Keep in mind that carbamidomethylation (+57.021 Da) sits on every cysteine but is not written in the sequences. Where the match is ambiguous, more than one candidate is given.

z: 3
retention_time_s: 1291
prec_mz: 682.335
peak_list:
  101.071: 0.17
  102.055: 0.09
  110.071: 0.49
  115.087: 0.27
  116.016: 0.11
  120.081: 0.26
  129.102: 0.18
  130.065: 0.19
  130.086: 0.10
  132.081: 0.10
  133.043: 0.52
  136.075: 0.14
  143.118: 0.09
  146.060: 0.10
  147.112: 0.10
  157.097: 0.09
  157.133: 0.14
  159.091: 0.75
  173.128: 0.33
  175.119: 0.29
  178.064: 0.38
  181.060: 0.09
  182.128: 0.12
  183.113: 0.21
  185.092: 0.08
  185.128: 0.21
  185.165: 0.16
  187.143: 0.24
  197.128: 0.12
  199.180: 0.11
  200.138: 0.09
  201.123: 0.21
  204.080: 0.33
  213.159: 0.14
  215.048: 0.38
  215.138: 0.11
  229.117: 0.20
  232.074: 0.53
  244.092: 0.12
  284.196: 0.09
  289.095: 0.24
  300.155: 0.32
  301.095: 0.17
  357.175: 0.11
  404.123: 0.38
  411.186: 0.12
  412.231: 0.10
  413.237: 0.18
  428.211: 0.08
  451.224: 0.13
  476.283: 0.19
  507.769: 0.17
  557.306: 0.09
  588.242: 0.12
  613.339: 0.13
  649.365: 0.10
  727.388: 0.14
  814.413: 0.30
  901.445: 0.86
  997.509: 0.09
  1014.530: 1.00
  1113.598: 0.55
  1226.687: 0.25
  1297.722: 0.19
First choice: ACCQDLALVLSSNHSLTR
Confidence in the match: confident
Chemical formula: C83H141N27O29S2
Monoisotopic mass: 2043.9830 Da
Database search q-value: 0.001
Species: Mus musculus
Observed mass: 2043.983 Da
Stretches of unproven order: A1-C2, C3-L6, S15-T17
Fragment matches:
ion	m/z
Q immonium	101.07
H immonium	110.07
C(cam) immonium	133.04
internal LA-CO	157.13
internal LS-CO	173.13
y1	175.12
internal LS-H2O	183.11
internal LA	185.13
internal LV-CO	185.17
internal LT-CO	187.14
internal LT-H2O	197.13
internal LS	201.12
a2	204.08
internal LV	213.16
internal LT	215.14
internal DL	229.12
b2	232.07
internal QD	244.09
internal ALV	284.20
internal CQ	289.10
internal DLA	300.16
internal QDL	357.18
internal CQD	404.12
internal DLAL	413.24
internal QDLA	428.21
y8²⁺	451.22
y4	476.28
y9²⁺	507.77
y10²⁺	557.31
y5	613.34
y12²⁺	649.37
y6	727.39
y7	814.41
y8	901.45
y9-NH3	997.51
y9	1014.53
y10	1113.60
y11	1226.69
y12	1297.72

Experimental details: The sample is from Mus musculus. Digest: trypsin. Run on Q Exactive HF, fragmented with HCD.